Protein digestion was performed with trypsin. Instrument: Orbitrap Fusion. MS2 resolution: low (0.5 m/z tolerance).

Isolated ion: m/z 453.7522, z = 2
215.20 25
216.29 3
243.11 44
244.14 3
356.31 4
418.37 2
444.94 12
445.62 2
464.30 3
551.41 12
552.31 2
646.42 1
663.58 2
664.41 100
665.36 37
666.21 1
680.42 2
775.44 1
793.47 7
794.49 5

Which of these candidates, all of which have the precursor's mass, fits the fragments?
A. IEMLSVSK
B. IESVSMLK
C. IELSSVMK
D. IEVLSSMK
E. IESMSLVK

C
Matching the b and y ions to the spectrum gives 3 for A, 3 for B, 6 for C, 3 for D and 3 for E.

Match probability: 99%
Marked peaks: 664.41 -> y6 | 243.11 -> b2 | 665.36 -> y6 iso1 | 215.20 -> a2 | 551.41 -> y5 | 444.94 -> prec-H2O++ | 793.47 -> y7 | 356.31 -> b3 | 464.30 -> y4 | 552.31 -> y5 iso1 | 646.42 -> y6-H2O | 775.44 -> y7-H2O